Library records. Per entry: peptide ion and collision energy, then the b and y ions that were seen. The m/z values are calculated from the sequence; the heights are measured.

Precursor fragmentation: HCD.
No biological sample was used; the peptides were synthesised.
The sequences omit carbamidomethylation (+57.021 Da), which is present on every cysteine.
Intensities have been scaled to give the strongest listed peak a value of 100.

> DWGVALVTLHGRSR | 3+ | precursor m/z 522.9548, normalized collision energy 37
[175.119,8%] (y1)
[262.151,1%] (y2)
[302.114,11%] (b2)
[359.135,12%] (b3)
[413.736,5%] (y7^2+)
[463.270,9%] (y8^2+)
[475.274,1%] (y4)
[519.812,12%] (y9^2+)
[555.331,46%] (y10^2+)
[604.865,10%] (y11^2+)
[612.332,6%] (y5)
[633.375,100%] (y12^2+)
[725.417,1%] (y6)
[826.464,6%] (y7)
[925.533,5%] (y8)
[1109.654,2%] (y10)

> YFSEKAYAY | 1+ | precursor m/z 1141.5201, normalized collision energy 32
[253.118,3%] (y2)
[311.139,51%] (b2)
[527.214,13%] (b4)
[615.314,16%] (y5)
[655.309,17%] (b5)
[726.346,100%] (b6)
[831.388,4%] (y7)
[889.409,23%] (b7)
[960.446,14%] (b8)

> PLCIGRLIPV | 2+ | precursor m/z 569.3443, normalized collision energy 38
[118.086,1%] (y1)
[211.144,23%] (b2)
[215.139,98%] (y2)
[328.223,2%] (y3)
[349.194,27%] (b6^2+)
[371.175,17%] (b3)
[405.736,15%] (b7^2+)
[462.278,1%] (b8^2+)
[484.259,2%] (b4)
[597.408,1%] (y5)
[654.430,20%] (y6)
[697.381,30%] (b6)
[767.514,32%] (y7)
[810.465,33%] (b7)
[923.549,24%] (b8)
[927.544,100%] (y8)
[1040.629,42%] (y9)

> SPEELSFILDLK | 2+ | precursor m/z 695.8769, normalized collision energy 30
[147.113,53%] (y1)
[185.092,63%] (b2)
[260.197,62%] (y2)
[314.135,51%] (b3)
[375.224,33%] (y3)
[443.177,43%] (b4)
[488.308,38%] (y4)
[556.261,31%] (b5)
[601.392,22%] (y5)
[652.361,77%] (y11^2+)
[748.460,34%] (y6)
[835.492,100%] (y7)
[903.446,17%] (b8)
[948.576,72%] (y8)
[1077.619,53%] (y9)
[1206.662,48%] (y10)

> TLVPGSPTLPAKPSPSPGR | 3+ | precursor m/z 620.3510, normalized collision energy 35
[175.119,22%] (y1)
[215.139,100%] (b2)
[257.143,2%] (y5^2+)
[314.207,8%] (b3)
[329.193,4%] (y3)
[349.185,5%] (y7^2+)
[413.233,4%] (y8^2+)
[497.277,9%] (y10^2+)
[513.278,11%] (y5)
[553.819,4%] (y11^2+)
[600.310,5%] (y6)
[652.870,18%] (y13^2+)
[696.386,6%] (y14^2+)
[697.363,41%] (y7)
[724.896,7%] (y15^2+)
[773.423,22%] (y16^2+)
[825.458,6%] (y8)
[896.495,4%] (y9)
[993.548,33%] (y10)

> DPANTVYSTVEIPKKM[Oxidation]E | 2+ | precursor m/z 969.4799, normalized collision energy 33
[213.087,13%] (b2)
[284.124,18%] (b3)
[295.096,8%] (y2)
[398.167,15%] (b4)
[423.191,20%] (y3)
[499.215,28%] (b5)
[551.286,5%] (y4)
[598.283,21%] (b6)
[648.339,100%] (y5)
[761.423,10%] (y6)
[827.921,2%] (y14^2+)
[848.378,3%] (b8)
[890.465,8%] (y7)
[911.966,6%] (y16^2+)
[989.534,5%] (y8)
[1090.581,6%] (y9)
[1177.613,17%] (y10)
[1340.677,24%] (y11)
[1540.793,4%] (y13)

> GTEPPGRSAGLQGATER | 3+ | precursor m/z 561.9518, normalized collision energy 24
[159.076,6%] (b2)
[175.119,2%] (y1)
[288.119,3%] (b3)
[331.167,4%] (y6^2+)
[405.209,2%] (y3)
[427.212,1%] (b9^2+)
[476.246,3%] (y4)
[512.265,4%] (b11^2+)
[533.268,17%] (y5)
[576.294,5%] (b12^2+)
[601.815,2%] (y12^2+)
[604.805,1%] (b13^2+)
[650.342,25%] (y13^2+)
[661.326,7%] (y6)
[690.847,2%] (b15^2+)
[698.868,100%] (y14^2+)
[755.368,1%] (b16^2+)
[763.390,15%] (y15^2+)
[831.432,2%] (y8)
[1023.522,3%] (b11)

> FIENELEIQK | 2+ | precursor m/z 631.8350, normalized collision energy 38
[147.113,46%] (y1)
[261.160,69%] (b2)
[275.171,78%] (y2)
[388.255,100%] (y3)
[390.202,12%] (b3)
[504.245,3%] (b4)
[517.298,63%] (y4)
[630.382,42%] (y5)
[633.288,9%] (b5)
[759.425,18%] (y6)
[873.468,29%] (y7)
[1002.510,44%] (y8)
[1115.594,4%] (y9)

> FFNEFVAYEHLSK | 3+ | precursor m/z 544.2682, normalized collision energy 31
[147.113,44%] (y1)
[234.145,23%] (y2)
[295.144,23%] (b2)
[347.229,14%] (y3)
[388.701,13%] (y6^2+)
[409.187,8%] (b3)
[424.219,21%] (y7^2+)
[484.288,29%] (y4)
[538.230,19%] (b4)
[547.287,21%] (y9^2+)
[611.809,12%] (y10^2+)
[613.330,32%] (y5)
[668.830,36%] (y11^2+)
[742.364,14%] (y12^2+)
[776.394,53%] (y6)
[847.431,100%] (y7)
[946.499,51%] (y8)
[1093.568,29%] (y9)

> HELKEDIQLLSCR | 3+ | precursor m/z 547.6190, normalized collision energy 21
[175.119,24%] (y1)
[376.682,28%] (b6^2+)
[388.708,14%] (y6^2+)
[422.182,45%] (y3)
[433.224,29%] (b7^2+)
[497.254,57%] (b8^2+)
[535.266,100%] (y4)
[553.796,70%] (b9^2+)
[610.338,27%] (b10^2+)
[631.332,15%] (y10^2+)
[648.350,63%] (y5)
[687.874,35%] (y11^2+)
[752.395,41%] (y12^2+)
[776.408,15%] (y6)